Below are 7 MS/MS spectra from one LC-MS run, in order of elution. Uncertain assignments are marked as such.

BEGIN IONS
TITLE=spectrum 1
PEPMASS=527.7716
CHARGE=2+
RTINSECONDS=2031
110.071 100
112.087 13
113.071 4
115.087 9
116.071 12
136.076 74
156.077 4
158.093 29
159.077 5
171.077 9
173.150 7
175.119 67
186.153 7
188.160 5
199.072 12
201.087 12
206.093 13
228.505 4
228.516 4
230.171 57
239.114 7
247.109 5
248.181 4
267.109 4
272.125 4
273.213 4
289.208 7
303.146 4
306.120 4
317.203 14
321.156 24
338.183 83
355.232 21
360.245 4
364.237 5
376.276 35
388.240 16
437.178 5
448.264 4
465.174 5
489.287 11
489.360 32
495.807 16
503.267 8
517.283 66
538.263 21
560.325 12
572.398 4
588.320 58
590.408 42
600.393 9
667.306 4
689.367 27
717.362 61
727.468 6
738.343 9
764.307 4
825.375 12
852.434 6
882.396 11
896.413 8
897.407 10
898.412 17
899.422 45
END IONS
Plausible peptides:
1) [TMT6plex]-SAEAEYR | very high
Peak annotations:
338.183 → y2
136.076 → imm Y
175.119 → y1
517.283 → b3
717.362 → b5
588.320 → b4
230.171 → cleaved tag
158.093 → y1-NH3
689.367 → a5
321.156 → y2-NH3
538.263 → y4
388.240 → b2
317.203 → b1
112.087 → imm R-NH3
560.325 → a4
201.087 → int. AE
489.287 → a3
738.343 → y6
289.208 → a1
272.125 → int. AEA
667.306 → y5
360.245 → a2

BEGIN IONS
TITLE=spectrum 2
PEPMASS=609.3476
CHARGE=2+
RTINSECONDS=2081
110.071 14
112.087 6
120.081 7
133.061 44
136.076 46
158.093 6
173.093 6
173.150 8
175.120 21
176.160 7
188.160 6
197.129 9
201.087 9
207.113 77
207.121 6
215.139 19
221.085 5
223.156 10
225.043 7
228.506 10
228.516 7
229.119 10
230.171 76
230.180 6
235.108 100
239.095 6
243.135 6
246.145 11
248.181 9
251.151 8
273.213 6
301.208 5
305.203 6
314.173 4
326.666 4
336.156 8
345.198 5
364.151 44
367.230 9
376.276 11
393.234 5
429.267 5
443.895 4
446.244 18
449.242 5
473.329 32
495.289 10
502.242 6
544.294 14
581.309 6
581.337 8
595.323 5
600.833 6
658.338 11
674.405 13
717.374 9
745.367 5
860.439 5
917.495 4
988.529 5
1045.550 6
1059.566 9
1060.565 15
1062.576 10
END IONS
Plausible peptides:
1) [TMT6plex]-AQDNSPK[TMT6plex] | moderate
Peak annotations:
230.171 → cleaved tag
473.329 → y2
544.294 → b3
674.405 → y4
658.338 → b4
376.276 → y1
717.374 → a5
600.833 → precursor-NH3 2+
273.213 → a1
745.367 → b5
429.267 → b2
301.208 → b1
917.495 → y6

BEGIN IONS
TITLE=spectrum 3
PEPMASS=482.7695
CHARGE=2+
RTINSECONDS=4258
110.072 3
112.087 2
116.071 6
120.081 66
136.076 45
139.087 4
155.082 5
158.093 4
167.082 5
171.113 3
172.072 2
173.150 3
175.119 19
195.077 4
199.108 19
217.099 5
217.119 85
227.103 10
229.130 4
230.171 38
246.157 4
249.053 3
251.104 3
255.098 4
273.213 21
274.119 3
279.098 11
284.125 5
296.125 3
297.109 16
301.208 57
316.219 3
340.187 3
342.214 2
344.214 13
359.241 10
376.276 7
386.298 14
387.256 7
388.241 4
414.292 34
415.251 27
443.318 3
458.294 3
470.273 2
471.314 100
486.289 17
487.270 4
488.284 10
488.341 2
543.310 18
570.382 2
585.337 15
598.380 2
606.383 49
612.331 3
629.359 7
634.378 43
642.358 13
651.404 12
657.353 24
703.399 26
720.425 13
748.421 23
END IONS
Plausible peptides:
1) [TMT6plex]-AIGYNPT | high
Peak annotations:
471.314 → b3
217.119 → y2
301.208 → b1
606.383 → a4
136.076 → imm Y
634.378 → b4
230.171 → cleaved tag
414.292 → b2
748.421 → b5
273.213 → a1
199.108 → y2-H2O
386.298 → a2
720.425 → a5
171.113 → int. IG
443.318 → a3

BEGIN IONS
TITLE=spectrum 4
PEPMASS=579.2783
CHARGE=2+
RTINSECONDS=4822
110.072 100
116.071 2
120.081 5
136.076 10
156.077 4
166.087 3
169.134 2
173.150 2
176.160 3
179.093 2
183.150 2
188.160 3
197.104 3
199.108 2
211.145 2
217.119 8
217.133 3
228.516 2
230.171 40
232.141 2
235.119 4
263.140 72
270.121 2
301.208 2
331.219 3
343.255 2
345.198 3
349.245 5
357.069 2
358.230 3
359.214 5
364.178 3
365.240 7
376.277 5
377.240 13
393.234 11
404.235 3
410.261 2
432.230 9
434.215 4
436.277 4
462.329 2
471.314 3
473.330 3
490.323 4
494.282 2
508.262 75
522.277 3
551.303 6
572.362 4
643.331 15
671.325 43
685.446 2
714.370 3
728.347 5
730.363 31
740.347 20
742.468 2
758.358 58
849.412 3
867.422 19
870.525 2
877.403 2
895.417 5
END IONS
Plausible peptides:
1) [TMT6plex]-YDYSHPF | very high
Peak annotations:
110.072 → imm H
508.262 → b2
263.140 → y2
758.358 → b4
671.325 → b3
230.171 → cleaved tag
730.363 → a4
740.347 → b4-H2O
867.422 → a5
643.331 → a3
393.234 → b1
136.076 → imm Y
365.240 → a1
120.081 → imm F
895.417 → b5
235.119 → int. HP
166.087 → y1
877.403 → b5-H2O

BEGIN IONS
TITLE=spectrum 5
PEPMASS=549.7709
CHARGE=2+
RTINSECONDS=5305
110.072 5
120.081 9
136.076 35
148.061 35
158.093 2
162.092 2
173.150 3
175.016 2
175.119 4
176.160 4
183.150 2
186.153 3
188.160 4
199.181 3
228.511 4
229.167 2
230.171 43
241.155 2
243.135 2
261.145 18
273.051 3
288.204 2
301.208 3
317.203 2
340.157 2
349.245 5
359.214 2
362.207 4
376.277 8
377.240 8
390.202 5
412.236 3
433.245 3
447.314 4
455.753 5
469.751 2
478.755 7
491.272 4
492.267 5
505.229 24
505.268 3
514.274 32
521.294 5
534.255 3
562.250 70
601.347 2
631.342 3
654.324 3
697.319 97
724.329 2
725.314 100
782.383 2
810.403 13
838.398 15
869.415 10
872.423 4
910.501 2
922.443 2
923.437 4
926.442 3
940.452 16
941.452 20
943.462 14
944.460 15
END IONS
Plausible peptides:
1) [TMT6plex]-C[Carbamidomethyl]DGYILE | very high
Peak annotations:
725.314 → b4
697.319 → a4
562.250 → b3
230.171 → cleaved tag
148.061 → y1
136.076 → imm Y
505.229 → b2
261.145 → y2
838.398 → b5
810.403 → a5
390.202 → b1
362.207 → a1
534.255 → a3
243.135 → y2-H2O

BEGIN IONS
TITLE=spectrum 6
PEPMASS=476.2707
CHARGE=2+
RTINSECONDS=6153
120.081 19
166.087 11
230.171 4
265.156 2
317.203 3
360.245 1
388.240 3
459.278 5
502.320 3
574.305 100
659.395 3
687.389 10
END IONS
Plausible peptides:
1) [TMT6plex]-SAADIVF | very high
Peak annotations:
574.305 → b4
120.081 → imm F
166.087 → y1
687.389 → b5
459.278 → b3
230.171 → cleaved tag
659.395 → a5
388.240 → b2
317.203 → b1
265.156 → y2
360.245 → a2

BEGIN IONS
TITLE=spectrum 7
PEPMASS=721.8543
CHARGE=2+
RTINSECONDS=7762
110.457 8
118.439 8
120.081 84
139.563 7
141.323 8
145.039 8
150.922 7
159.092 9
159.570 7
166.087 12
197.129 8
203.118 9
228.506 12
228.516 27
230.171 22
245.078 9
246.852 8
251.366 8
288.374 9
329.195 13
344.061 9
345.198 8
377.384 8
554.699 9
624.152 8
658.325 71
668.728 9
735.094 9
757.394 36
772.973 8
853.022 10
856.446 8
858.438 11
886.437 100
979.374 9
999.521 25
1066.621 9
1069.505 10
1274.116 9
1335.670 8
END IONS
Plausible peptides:
1) [TMT6plex]-DPTDVELFMF | very high
Peak annotations:
886.437 → b6
120.081 → imm F
658.325 → b4
757.394 → b5
999.521 → b7
230.171 → cleaved tag
166.087 → y1
858.438 → a6
345.198 → b1

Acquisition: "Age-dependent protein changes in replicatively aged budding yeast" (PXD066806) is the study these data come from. Sample source (organism): Saccharomyces cerevisiae. The study asks which nuclear proteins change in abundance in the earliest stages of replicative aging in budding yeast. Nuclei from young daughter cells (about 0-2 generations) and moderately aged mother cells (about 6-7 generations) from mini-chemostat aging devices were compared by TMT proteomics, with 5 biological replicates per group multiplexed together. Recorded for this sample: strain: BY4743 (diploid); material: isolated nuclei. Proteins were subjected to digestion with trypsin. Spectrometer: Q Exactive.